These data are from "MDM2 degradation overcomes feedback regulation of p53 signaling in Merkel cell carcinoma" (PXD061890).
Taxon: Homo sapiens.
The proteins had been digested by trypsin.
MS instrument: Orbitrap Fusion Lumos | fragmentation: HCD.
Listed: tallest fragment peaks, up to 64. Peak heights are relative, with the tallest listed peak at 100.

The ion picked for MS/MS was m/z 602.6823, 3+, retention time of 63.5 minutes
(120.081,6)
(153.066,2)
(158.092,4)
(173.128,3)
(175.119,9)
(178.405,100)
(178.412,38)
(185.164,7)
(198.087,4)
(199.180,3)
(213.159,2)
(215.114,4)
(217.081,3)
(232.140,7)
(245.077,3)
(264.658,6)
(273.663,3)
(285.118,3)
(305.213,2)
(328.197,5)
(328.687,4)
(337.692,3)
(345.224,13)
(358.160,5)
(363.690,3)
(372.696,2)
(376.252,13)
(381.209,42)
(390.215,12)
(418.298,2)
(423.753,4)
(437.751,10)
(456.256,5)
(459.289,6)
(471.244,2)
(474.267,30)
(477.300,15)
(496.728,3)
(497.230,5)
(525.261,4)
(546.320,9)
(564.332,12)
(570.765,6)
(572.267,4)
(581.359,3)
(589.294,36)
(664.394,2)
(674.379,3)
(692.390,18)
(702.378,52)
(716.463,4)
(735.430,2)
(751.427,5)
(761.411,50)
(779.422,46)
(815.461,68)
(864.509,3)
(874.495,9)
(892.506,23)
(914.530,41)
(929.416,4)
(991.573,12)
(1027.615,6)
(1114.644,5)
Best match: (+304.21)-ATSQSLVILDELGR
Confidence: firm
PTMs: a TMTpro tag on the N-terminus | Molecular formula: C72[13C]7H137N19[15N]2O26 | Mass error: +1.7 ppm | Bonds covered: 13 of 13 | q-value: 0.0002 | Order taken from the database: none
Annotated peaks:
y1-NH3	158.092
y1	175.119
int LV-CO	185.164
int LV	213.159
y2-NH3	215.114
int DE-CO	217.081
y2	232.140
int DE	245.077
tag ion	305.213
y3-NH3	328.197
y3	345.224
int LDE	358.160
b1	376.252
y4-H2O	456.256
b2-H2O	459.289
int ILDE	471.244
y4	474.267
b2	477.300
b3-H2O	546.320
b3	564.332
y5-NH3	572.267
y5	589.294
a4	664.394
b4-H2O	674.379
b4	692.390
y6	702.378
a5	751.427
b5-H2O	761.411
b5	779.422
y7	815.461
a6	864.509
b6-H2O	874.495
b6	892.506
y8	914.530
b7	991.573
y9	1027.615
y10	1114.644